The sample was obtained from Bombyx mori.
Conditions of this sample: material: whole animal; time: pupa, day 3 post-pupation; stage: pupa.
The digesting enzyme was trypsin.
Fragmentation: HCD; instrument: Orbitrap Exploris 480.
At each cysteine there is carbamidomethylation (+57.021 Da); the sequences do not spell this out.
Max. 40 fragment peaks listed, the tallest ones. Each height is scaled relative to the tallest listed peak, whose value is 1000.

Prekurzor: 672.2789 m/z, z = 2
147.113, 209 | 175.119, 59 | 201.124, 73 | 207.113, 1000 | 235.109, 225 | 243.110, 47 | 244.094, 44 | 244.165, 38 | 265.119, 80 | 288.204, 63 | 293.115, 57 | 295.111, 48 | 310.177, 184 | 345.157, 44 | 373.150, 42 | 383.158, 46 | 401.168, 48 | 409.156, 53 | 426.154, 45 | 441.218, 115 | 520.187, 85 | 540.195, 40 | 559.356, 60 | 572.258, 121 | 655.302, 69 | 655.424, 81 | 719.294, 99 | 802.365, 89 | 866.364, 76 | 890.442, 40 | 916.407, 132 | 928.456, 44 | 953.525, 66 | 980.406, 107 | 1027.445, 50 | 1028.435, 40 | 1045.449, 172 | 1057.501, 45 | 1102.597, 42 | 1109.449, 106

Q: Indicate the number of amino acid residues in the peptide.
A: It has 10 residues.

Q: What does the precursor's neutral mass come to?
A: 1342.543 Da, the result of (m/z minus 1.00728) times 2.

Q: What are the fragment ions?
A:
ion	m/z
y1 +K	147.11
y2 +Y	310.18
y3 +M	441.22
y4 +M	572.26
y5 +M(ox)	719.29
y6 +F	866.36
y7 +N	980.41
y8 +E	1109.45
b2 +AY	235.11
y6-CH4SO	802.37
y7-CH4SO	916.41
y8-CH4SO	1045.45
a2	207.11
EN internal	244.09
YE-CO internal	265.12
YE internal	293.12
FM(ox) internal	295.11
NFM(ox) internal	409.16
FM(ox)M internal	426.15
NFM(ox)M internal	540.20

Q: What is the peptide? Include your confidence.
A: AYENFM(ox)MMYK 95%

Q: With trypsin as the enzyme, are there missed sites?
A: No, none.

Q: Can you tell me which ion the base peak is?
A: m/z 207.113 corresponds to a2, i.e. the first 2 residues (AY), charge 1+, minus CO.

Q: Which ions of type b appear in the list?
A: b2.